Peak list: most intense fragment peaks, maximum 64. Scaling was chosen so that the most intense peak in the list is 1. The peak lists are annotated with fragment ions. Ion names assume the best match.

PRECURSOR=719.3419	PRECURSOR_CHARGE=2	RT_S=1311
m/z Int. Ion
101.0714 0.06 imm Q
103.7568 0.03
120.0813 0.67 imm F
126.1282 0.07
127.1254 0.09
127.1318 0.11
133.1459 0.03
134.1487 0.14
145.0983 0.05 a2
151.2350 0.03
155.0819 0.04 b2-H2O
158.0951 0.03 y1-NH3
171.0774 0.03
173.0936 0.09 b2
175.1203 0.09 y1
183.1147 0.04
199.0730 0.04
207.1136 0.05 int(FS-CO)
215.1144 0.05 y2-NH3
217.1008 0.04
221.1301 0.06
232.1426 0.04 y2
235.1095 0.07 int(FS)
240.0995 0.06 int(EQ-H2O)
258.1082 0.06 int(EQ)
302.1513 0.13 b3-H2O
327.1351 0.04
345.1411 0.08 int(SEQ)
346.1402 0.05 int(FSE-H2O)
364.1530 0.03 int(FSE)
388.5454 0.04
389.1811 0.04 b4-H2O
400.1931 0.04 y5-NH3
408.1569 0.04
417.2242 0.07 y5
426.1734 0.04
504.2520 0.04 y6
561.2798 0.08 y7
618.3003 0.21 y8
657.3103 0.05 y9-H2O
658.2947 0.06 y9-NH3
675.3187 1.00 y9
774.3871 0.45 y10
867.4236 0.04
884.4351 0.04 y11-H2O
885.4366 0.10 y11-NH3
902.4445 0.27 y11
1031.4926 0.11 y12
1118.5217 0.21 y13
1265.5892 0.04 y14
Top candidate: ATFSEQVGGGSGGAGR, very strong, 99%
Calculated monoisotopic mass: 1436.6644 Da
Intensity explained: 83%
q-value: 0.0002
Protein's organism: Mus musculus
Neutral mass: 1436.669 Da
Residues whose order the peaks leave open: A1-T2, G12-A14

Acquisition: The sample originates from Mus musculus. The sample: material: medial prefrontal cortex. Proteolysis: trypsin. Recorded on Orbitrap Fusion Lumos.